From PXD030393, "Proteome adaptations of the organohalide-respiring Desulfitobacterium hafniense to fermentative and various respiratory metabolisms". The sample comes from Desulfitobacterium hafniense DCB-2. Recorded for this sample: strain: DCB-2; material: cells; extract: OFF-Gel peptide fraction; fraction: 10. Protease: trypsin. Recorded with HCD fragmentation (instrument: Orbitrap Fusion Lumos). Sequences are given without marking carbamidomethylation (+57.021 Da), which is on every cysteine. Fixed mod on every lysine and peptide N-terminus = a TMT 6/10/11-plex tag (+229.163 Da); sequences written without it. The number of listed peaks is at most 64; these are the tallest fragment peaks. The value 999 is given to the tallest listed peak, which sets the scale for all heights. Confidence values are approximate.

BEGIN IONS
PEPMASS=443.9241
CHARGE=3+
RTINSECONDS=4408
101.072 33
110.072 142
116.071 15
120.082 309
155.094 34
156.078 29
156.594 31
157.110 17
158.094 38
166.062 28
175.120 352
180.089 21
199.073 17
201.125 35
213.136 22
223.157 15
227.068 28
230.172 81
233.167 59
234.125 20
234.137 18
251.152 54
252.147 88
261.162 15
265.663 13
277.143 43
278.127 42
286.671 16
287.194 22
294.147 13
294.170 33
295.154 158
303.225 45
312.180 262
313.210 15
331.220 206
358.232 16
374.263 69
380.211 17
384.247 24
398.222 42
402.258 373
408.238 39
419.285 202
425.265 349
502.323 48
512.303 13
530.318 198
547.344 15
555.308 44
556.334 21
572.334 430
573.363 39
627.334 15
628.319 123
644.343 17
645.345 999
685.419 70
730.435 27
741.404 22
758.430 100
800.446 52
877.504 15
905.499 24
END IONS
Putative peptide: TAQDLFIHR [firm]
Chemical formula: C57[13C]4H97N16[15N]O16
Theoretical neutral mass: 1328.7404 Da
Intensity explained: 86%
Bond coverage: 8 of 8
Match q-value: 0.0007
Measured neutral mass: 1328.750 Da
Assigned peaks:
  101.072 Q immonium
  110.072 H immonium
  120.082 F immonium
  156.594 y2(2+)
  157.110 y1-H2O
  158.094 y1-NH3
  175.120 y1
  213.136 y3(2+)
  223.157 internal IH-CO
  230.172 tag ion
  233.167 internal LF-CO
  251.152 internal IH
  261.162 internal LF
  286.671 y4(2+)
  294.170 y2-H2O
  295.154 y2-NH3
  303.225 a1
  312.180 y2
  331.220 b1
  374.263 a2
  384.247 b2-H2O
  398.222 internal FIH
  402.258 b2
  408.238 y3-NH3
  425.265 y3
  502.323 a3
  512.303 b3-H2O
  530.318 b3
  555.308 y4-NH3
  572.334 y4
  627.334 b4-H2O
  628.319 b4-NH3
  645.345 b4
  685.419 y5
  730.435 a5
  741.404 b5-NH3
  758.430 b5
  800.446 y6
  877.504 a6
  905.499 b6